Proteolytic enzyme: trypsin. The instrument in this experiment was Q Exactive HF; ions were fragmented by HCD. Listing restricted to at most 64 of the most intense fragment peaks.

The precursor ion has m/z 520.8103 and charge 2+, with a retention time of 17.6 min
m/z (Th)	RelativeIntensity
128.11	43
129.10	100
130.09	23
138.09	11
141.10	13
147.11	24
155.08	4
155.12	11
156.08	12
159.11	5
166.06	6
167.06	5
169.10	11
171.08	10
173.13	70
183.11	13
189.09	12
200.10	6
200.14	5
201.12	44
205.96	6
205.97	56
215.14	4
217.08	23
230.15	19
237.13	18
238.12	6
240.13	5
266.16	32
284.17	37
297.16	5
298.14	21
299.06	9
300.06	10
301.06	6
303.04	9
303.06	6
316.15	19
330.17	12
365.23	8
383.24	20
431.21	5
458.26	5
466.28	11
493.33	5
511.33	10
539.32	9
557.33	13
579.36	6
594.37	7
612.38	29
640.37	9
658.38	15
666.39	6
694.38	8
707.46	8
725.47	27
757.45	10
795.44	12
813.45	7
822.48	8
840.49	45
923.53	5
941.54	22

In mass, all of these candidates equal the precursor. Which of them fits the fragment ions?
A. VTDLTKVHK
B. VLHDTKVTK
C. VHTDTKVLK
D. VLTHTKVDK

Best fit: A

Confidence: 0.99
Interpreted peaks: {"147.11": "y1", "284.17": "y2", "383.24": "y3", "511.33": "y4", "612.38": "y5", "725.47": "y6", "840.49": "y7", "941.54": "y8", "201.12": "b2", "316.15": "b3", "658.38": "b6", "757.45": "b7", "129.10": "y1-H2O", "130.09": "y1-NH3", "266.16": "y2-H2O", "365.23": "y3-H2O", "493.33": "y4-H2O", "594.37": "y5-H2O", "707.46": "y6-H2O", "822.48": "y7-H2O", "923.53": "y8-H2O", "183.11": "b2-H2O", "298.14": "b3-H2O", "640.37": "b6-H2O", "173.13": "a2", "189.09": "int TD-CO", "215.14": "int LT", "217.08": "int TD", "230.15": "int TK", "237.13": "int VH", "330.17": "int TDL", "431.21": "int TDLT", "458.26": "int DLTK", "466.28": "int TKVH"}